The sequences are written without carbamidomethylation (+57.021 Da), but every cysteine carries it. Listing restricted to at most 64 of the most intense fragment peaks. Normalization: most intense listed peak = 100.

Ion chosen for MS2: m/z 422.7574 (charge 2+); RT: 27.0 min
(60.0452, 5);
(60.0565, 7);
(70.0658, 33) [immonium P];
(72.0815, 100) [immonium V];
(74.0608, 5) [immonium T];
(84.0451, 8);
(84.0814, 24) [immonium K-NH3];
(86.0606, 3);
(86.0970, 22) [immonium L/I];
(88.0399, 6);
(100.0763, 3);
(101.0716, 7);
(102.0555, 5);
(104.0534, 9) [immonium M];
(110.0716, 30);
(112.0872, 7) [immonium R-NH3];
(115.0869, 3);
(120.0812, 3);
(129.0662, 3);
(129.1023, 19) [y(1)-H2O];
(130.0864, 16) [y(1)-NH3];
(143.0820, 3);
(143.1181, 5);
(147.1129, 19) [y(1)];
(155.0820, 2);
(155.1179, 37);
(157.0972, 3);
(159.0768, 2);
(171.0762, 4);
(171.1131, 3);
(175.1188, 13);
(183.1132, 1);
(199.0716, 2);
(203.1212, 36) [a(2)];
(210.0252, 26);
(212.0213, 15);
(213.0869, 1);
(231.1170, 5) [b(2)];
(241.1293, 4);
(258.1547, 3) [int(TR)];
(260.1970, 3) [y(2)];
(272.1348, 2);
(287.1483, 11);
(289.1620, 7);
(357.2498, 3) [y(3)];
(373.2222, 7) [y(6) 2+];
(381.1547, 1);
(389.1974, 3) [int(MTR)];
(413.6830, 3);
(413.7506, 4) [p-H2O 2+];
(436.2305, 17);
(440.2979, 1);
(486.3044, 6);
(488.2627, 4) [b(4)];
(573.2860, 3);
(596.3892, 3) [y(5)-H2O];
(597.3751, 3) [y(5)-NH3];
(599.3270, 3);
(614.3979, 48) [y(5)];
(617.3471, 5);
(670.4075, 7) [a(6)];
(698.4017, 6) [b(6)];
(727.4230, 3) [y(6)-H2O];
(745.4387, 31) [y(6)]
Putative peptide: VMTRPIK (confidence 95%)
Modifications: none; Elemental formula: C37H69N11O9S; Calculated monoisotopic mass: 843.5000 Da; Cleavages seen: 5 of 6; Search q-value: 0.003; Protein: Fibulin-5 (Fbln5, Q9WVH9); Residues: 405-411; Peptide ends: one end was not made by the enzyme

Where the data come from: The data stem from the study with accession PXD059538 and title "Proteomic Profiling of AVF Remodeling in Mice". This sample is of Mus musculus origin. Experimental condition: material: inferior vena cava tissue; time: postoperative day 7. For digestion, trypsin was used. The experiment used Q Exactive HF as its mass spectrometer.